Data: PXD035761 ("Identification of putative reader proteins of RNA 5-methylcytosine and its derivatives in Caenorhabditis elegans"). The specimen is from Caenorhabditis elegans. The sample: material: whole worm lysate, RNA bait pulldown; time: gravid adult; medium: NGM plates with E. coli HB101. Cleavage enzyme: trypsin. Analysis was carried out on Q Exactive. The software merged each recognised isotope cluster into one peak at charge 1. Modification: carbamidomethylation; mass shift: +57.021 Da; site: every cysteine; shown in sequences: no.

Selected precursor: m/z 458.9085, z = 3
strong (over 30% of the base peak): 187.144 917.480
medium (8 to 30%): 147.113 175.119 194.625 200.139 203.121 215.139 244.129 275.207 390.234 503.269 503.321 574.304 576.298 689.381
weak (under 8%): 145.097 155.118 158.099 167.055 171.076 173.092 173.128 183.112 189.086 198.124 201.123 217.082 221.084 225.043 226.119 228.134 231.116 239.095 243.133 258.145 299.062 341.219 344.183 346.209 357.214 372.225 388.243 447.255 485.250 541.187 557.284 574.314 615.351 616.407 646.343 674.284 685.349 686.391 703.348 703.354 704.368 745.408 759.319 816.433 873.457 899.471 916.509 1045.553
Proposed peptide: LSEEDNAILN[Deamidated]KK (0.98)
Mods: deamidation on N10; Elemental formula: C58H99N15O23; Precursor mass error: -0.1 ppm; Bond coverage: 8 of 11; Species: Caenorhabditis elegans; Residues the ladder does not order: L1-S2, D5-A7
Peak assignments: y1 147.11; a2 173.13; b2-H2O 183.11; b2 201.12; y2 275.21; internal LN[Deamidated]K 357.21; y3-H2O 372.23; y3 390.23; y4 503.32; y5 616.41; b7 759.32; y8 916.51; y9 1045.55